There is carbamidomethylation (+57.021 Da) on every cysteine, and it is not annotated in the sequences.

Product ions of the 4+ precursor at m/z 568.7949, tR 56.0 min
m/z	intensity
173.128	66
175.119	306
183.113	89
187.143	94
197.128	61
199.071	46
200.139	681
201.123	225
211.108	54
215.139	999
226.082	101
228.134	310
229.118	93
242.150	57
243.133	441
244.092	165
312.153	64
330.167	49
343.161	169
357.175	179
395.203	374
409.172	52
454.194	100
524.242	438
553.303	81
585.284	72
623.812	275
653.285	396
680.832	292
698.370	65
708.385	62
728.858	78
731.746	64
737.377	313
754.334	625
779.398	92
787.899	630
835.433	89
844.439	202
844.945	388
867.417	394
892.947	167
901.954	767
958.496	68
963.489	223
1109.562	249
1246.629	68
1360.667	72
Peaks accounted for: 175.12 y1 +R; 395.20 y3 +GY; 524.24 y4 +E; 653.29 y5 +E; 754.33 y6 +T; 867.42 y7 +I; 1109.56 y8 +K[+114.0429]; 623.81 y9^2+ +H; 1360.67 y10 +N; 680.83 y10^2+; 737.38 y11^2+ +L; 787.90 y12^2+ +T; 844.44 y13^2+ +L; 901.95 y14^2+ +D; 958.50 y15^2+ +L; 243.13 b2 +LE; 357.18 b3 +N; 585.28 b5 +LD; 698.37 b6 +L; 728.86 y11-NH3^2+; 835.43 y13-H2O^2+; 892.95 y14-H2O^2+; 215.14 a2; 200.14 internal NL-CO; 201.12 internal LD-CO; 226.08 internal EN-H2O; 228.13 internal NL; 229.12 internal LD; 244.09 internal EN; 312.15 internal DLT-H2O; 330.17 internal DLT; 343.16 internal NLD; 844.95 y13^2+ M+1
Possible sequences:
- LENLDLTLNHK[+114.0429]ITEEGYR (confidence 99%)
Formula: C98H158N28O34
Theoretical neutral mass: 2271.1495 Da
Precursor error: +0.4 ppm
Share of listed intensity explained: 89%
Cleavages seen: 15 of 17
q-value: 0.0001
Measured neutral mass: 2271.150 Da
Residues whose order the peaks leave open: L1-E2, G16-Y17

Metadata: The sample comes from Mus musculus. Sample conditions: material: macrophages; treatment: lipopolysaccharide; extract: K-ε-GG ubiquitin remnant peptide enrichment. Protein cleavage by trypsin. MS2 spectra: HCD, acquired on Q Exactive.